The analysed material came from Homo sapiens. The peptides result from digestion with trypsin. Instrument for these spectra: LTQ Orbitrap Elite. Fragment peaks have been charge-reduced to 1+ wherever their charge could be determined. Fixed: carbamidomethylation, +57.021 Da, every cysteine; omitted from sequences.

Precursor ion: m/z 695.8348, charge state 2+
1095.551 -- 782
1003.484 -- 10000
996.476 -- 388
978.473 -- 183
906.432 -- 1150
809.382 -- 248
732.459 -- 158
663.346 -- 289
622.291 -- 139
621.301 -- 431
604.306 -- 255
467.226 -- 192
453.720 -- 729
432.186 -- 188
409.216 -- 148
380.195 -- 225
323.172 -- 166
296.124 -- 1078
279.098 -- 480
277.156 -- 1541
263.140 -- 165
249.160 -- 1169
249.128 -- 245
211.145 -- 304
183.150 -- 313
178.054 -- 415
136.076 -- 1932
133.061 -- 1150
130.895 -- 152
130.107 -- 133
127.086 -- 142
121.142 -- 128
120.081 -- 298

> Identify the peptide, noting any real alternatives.
GPPQSPVFEGVYN [secure, 99%]

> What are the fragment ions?
120.081 imm. F | 127.086 a2 | 133.061 y1 | 136.076 imm. Y | 279.098 y2-NH3 | 296.124 y2 | 323.172 int PPQ | 380.195 b4 | 467.226 b5 | 663.346 b7 | 809.382 y7-H2O | 906.432 y8-H2O | 978.473 b10-H2O | 996.476 b10 | 1095.551 b11

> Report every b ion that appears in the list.
b4, b5, b7, b10 and b11.